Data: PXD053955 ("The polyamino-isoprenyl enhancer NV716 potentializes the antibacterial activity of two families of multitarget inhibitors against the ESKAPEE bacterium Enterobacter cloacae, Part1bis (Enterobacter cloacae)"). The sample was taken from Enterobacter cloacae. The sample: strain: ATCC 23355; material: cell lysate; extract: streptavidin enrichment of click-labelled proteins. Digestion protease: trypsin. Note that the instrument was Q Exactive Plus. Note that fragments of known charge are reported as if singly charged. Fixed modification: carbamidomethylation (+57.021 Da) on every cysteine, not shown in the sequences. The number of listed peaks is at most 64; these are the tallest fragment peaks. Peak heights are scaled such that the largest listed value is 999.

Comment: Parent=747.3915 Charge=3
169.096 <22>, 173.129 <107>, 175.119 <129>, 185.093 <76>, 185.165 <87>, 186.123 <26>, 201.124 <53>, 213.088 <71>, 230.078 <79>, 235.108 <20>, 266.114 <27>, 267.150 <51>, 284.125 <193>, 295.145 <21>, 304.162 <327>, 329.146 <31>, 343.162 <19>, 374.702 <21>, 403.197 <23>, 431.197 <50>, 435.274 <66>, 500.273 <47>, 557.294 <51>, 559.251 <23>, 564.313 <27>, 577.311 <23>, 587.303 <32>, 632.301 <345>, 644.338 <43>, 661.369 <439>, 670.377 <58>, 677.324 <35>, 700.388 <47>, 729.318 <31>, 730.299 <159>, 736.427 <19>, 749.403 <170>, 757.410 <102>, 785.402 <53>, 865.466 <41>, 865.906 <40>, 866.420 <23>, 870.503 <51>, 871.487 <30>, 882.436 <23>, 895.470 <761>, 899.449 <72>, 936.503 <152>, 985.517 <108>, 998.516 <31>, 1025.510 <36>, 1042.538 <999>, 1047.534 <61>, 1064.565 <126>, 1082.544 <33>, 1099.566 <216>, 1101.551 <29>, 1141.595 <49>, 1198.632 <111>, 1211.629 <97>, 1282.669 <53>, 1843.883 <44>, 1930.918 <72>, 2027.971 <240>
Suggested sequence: SIKEELGIDNVFFSPEFLR
P(correct): 0.99
Modified residues: none; Theoretical neutral mass: 2239.1525 Da; Bond coverage: 14 of 18
Peak labels: a2+ (173.129) | y1+ (175.119) | int SP (185.093) | b2+ (201.124) | int DN (230.078) | int FS (235.108) | int FF-CO (267.150) | int FF (295.145) | int DNV (329.146) | int IDN (343.162) | y6++ (374.702) | y3+ (435.274) | int IKEE (500.273) | y4+ (564.313) | b5+ (587.303) | y5-NH3+ (644.338) | y5+ (661.369) | y11-NH3++ (677.324) | b6+ (700.388) | b7+ (757.410) | b8+ (870.503) | y7+ (895.470) | b9+ (985.517) | y8-NH3+ (1025.510) | y8+ (1042.538) | b10-NH3+ (1082.544) | b10+ (1099.566) | y9+ (1141.595) | b11+ (1198.632)